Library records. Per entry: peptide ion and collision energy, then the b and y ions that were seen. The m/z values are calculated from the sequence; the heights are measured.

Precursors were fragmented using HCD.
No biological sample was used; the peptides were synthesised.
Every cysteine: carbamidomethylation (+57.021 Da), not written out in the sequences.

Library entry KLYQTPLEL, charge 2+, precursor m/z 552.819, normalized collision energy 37
132.10 100 y1
242.19 8 b2
261.14 9 y2
267.16 5 b4(2+)
317.68 6 b5(2+)
471.28 18 y4
533.31 21 b4
572.33 6 y5
634.36 87 b5
731.41 9 b6
844.49 27 b7
973.54 7 b8

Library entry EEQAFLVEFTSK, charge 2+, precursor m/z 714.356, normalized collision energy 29
147.11 6 y1
234.14 17 y2
259.09 16 b2
335.19 27 y3
387.15 25 b3
412.23 1 y7(2+)
458.19 16 b4
482.26 38 y4
485.77 1 y8(2+)
585.31 2 y10(2+)
605.26 7 b5
611.30 66 y5
710.37 88 y6
718.34 4 b6
817.41 2 b7
823.46 100 y7
946.45 1 b8
970.52 85 y8
1041.56 56 y9
1169.62 18 y10
1298.66 1 y11

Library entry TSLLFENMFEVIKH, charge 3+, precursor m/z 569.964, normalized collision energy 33
156.08 100 y1
189.09 43 b2
302.17 21 b3
313.19 2 y5(2+)
386.72 4 y6(2+)
397.26 17 y3
415.26 5 b4
452.24 2 y7(2+)
496.32 16 y4
509.26 12 y8(2+)
573.78 12 y9(2+)
625.37 24 y5
647.32 54 y10(2+)
703.86 32 y11(2+)
760.40 9 y12(2+)
772.44 31 y6
803.92 4 y13(2+)
805.41 3 b7
903.48 12 y7
1017.52 24 y8
1146.56 15 y9
1293.63 10 y10

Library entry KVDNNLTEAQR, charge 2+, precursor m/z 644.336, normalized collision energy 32
175.12 14 y1
228.17 10 b2
286.15 3 b5(2+)
303.18 5 y2
343.20 18 b3
374.21 22 y3
416.22 1 y7(2+)
457.24 2 b4
503.26 14 y4
571.28 2 b5
580.29 1 y10(2+)
604.30 48 y5
684.37 5 b6
717.39 27 y6
785.42 2 b7
831.43 21 y7
914.46 4 b8
945.47 38 y8
985.49 2 b9
1060.50 100 y9
1113.55 2 b10
1159.57 43 y10

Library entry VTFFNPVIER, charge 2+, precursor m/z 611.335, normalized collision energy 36
175.12 21 y1
201.12 16 b2
304.16 6 y2
307.19 8 y5(2+)
348.19 1 b3
364.21 1 y6(2+)
417.25 8 y3
516.31 6 y4
613.37 100 y5
727.41 63 y6
874.48 70 y7
1021.55 50 y8
1122.59 13 y9

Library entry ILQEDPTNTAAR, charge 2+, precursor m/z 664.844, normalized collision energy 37
175.12 7 y1
227.18 8 b2
246.16 2 y2
317.19 4 y3
355.23 3 b3
365.70 5 y7(2+)
418.24 5 y4
423.21 1 y8(2+)
484.28 1 b4
532.28 6 y5
599.30 1 b5
633.33 6 y6
696.36 1 b6
730.38 100 y7
845.41 14 y8
974.45 16 y9
1102.51 10 y10
1215.60 2 y11

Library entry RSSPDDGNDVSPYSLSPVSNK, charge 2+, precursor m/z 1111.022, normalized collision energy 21
244.14 4 b2
348.19 14 y3
543.25 34 b5
544.31 28 y5
631.34 20 y6
658.28 100 b6
831.46 4 y8
944.37 40 b9
1043.44 18 b10
1091.57 21 y10
1130.47 21 b11
1277.67 28 y12
1563.76 38 y15
1590.70 10 b15
1677.74 16 b16
1678.79 20 y16

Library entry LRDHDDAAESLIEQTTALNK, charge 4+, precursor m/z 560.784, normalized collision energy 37
147.11 30 y1
261.16 37 y2
374.24 18 y3
376.67 51 b6(2+)
412.19 91 b7(2+)
445.28 20 y4
447.71 74 b8(2+)
512.23 60 b9(2+)
522.28 6 b4
546.32 23 y5
555.74 100 b10(2+)
612.29 14 b11(2+)
637.31 8 b5
647.37 36 y6
752.33 13 b6
775.43 15 y7
823.37 19 b7
894.41 14 b8
904.47 20 y8
1023.45 6 b9
1110.48 12 b10
1223.57 9 b11

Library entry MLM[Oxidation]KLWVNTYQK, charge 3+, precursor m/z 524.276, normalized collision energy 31
147.11 97 y1
245.13 22 b2
275.17 12 y2
438.23 15 y3
539.28 46 y4
590.33 35 y9(2+)
633.35 13 b5
648.83 11 b10(2+)
653.33 100 y5
663.85 40 y10(2+)
720.39 44 y11(2+)
752.39 63 y6
819.43 15 b6
938.47 48 y7
1051.56 38 y8

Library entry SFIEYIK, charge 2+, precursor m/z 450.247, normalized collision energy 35
147.11 51 y1
235.11 44 b2
260.20 53 y2
333.20 2 y5(2+)
348.19 3 b3
406.73 1 y6(2+)
423.26 53 y3
477.23 1 b4
552.30 60 y4
665.39 100 y5
812.46 6 y6

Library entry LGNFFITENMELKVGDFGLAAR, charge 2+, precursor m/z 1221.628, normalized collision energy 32
175.12 21 y1
285.16 34 b3
432.22 19 b4
579.29 23 b5
634.37 100 y6
692.38 11 b6
806.42 60 y8
875.94 9 y16(2+)
905.48 57 y9
1006.99 10 b18(2+)
1033.58 30 y10
1146.66 29 y11
1275.71 24 y12
1406.75 22 y13
1520.79 25 y14
1649.83 14 y15
1750.88 34 y16

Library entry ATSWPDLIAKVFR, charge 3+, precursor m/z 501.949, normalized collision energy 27
173.09 12 b2
175.12 2 y1
421.26 3 y3
423.78 6 y7(2+)
481.30 3 y8(2+)
529.82 100 y9(2+)
549.35 4 y4
620.39 7 y5
622.86 19 y10(2+)
665.36 2 b12(2+)
666.38 29 y11(2+)
716.90 2 y12(2+)
733.47 4 y6
846.56 2 y7
961.58 3 y8
1058.64 13 y9

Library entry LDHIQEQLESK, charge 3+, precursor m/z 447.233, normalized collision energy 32
147.11 26 y1
229.12 3 b2
234.14 96 y2
238.64 4 y4(2+)
240.13 1 b4(2+)
304.16 8 b5(2+)
363.19 28 y3
366.18 100 b3
368.68 11 b6(2+)
432.71 5 b7(2+)
476.27 52 y4
479.26 27 b4
597.29 4 b10(2+)
604.33 14 y5
607.32 29 b5
613.80 9 y10(2+)
733.37 12 y6
736.36 23 b6
861.43 8 y7
864.42 14 b7
974.52 6 y8

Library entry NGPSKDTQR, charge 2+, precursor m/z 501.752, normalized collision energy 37
172.07 14 b2
175.12 43 y1
269.12 14 b3
303.18 7 y2
324.18 9 y5(2+)
367.69 13 y6(2+)
404.23 75 y3
416.22 78 y7(2+)
444.73 99 y8(2+)
519.25 92 y4
599.28 3 b6
647.35 52 y5
700.33 3 b7
734.38 100 y6
828.38 2 b8
831.43 40 y7
888.45 13 y8